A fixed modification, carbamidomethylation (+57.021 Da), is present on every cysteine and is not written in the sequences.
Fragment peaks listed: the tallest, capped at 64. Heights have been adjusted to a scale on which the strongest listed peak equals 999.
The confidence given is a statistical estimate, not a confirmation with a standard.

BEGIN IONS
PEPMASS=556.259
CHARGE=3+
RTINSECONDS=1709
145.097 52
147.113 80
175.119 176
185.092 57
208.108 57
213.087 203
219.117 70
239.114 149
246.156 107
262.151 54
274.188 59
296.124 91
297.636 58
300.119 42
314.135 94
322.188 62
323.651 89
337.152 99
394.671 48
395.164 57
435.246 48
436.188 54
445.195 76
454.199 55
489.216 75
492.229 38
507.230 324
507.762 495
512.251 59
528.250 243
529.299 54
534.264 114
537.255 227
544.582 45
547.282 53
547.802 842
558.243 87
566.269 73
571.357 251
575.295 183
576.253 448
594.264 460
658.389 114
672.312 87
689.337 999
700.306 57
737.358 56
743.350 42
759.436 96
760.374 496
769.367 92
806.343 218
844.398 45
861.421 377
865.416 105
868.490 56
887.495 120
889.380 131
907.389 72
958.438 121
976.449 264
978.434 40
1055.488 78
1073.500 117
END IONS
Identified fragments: y1 = 175.119, internal SP = 185.092, internal PD = 213.087, b2 = 239.114, y2 = 274.188, internal PDT-H2O = 296.124, b6++ = 297.636, internal SPD = 300.119, internal PDT = 314.135, b8-H2O++ = 394.671, b8-NH3++ = 395.164, b9-H2O++ = 445.195, b9++ = 454.199, b5-H2O = 489.216, b5 = 507.230, y10-H2O++ = 528.250, y10++ = 537.255, a6 = 566.269, y5 = 575.295, b6-H2O = 576.253, b6 = 594.264, y6-NH3 = 672.312, y6 = 689.337, y7-NH3 = 743.350, y7 = 760.374, b8 = 806.343, y8-NH3 = 844.398, y8 = 861.421, b9-H2O = 889.380, b9 = 907.389, y9-H2O = 958.438, y9 = 976.449, b10 = 978.434, y10-H2O = 1055.488, y10 = 1073.500
ID: HTGPNSPDTAND[Dehydrated]GFVR
Chance of being right: 0.85
Not ruled out: n/a
Intensity explained: 64% | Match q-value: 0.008 | Precursor neutral mass: 1665.755 Da | Order taken from the database: H1-T2, G3-N5, D12-F14

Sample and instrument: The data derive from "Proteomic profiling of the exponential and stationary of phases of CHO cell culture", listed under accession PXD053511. Sample: Cricetulus griseus. Recorded for this sample: strain: CHO-K1GS (non-antibody producing); material: cell pellet; medium: CD FortiCHO with 4 mM L-glutamine; treatment: cycloheximide before harvest; dose: 100 µg/ml for 5 min; time: 96 h (exponential phase). Proteolytic enzyme: trypsin. Run on Orbitrap Eclipse, fragmented with HCD.